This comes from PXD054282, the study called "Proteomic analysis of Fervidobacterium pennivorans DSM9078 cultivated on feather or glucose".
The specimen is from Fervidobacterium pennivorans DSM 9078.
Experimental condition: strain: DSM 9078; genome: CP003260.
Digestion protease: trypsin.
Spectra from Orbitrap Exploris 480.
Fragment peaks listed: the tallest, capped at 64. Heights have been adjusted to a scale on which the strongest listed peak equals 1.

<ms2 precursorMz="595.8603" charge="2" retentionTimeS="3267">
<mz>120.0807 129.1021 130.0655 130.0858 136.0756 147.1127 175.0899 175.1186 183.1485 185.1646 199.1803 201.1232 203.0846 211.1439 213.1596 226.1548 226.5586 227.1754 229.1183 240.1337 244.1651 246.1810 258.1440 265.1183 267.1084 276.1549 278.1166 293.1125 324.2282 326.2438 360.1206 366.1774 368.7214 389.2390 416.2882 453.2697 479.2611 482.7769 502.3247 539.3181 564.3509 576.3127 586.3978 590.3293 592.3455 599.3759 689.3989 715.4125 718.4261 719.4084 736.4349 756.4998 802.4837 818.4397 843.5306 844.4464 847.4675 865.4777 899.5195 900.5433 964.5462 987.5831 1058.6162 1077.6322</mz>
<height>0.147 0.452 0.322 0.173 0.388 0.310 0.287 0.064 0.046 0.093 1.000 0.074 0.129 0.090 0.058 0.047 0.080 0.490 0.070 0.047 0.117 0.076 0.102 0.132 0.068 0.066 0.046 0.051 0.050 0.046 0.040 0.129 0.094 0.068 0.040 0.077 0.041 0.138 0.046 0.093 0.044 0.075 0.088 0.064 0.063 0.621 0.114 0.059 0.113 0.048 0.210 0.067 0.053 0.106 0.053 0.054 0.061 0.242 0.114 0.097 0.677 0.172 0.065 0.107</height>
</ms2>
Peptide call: IIVEHPLLEK
Est. probability: 99%
Precursor error: -0.8 ppm | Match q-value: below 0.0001 | Protein: Electron transfer flavoprotein, alpha subunit (Ferpe_1162, H9UCL8) | Protein positions: 60-69 | Protein's organism: Fervidobacterium pennivorans | Residues the ladder does not order: none
Peak annotations:
129.1021 → y1-H2O
130.0858 → y1-NH3
147.1127 → y1
183.1485 → int(PL-CO)
185.1646 → int(IV-CO)
199.1803 → a2
201.1232 → int(VE-CO)
211.1439 → int(PL)
213.1596 → int(IV)
227.1754 → b2
229.1183 → int(VE)
258.1440 → y2-H2O
267.1084 → int(EH)
276.1549 → y2
324.2282 → int(PLL)
326.2438 → b3
366.1774 → int(VEH)
368.7214 → y6++
389.2390 → y3
453.2697 → int(PLLE)
479.2611 → int(IVEH)
482.7769 → y8++
502.3247 → y4
539.3181 → y9++
564.3509 → a5
592.3455 → b5
599.3759 → y5
689.3989 → b6
718.4261 → y6-H2O
719.4084 → y6-NH3
736.4349 → y6
802.4837 → b7
847.4675 → y7-H2O
865.4777 → y7
964.5462 → y8
1077.6322 → y9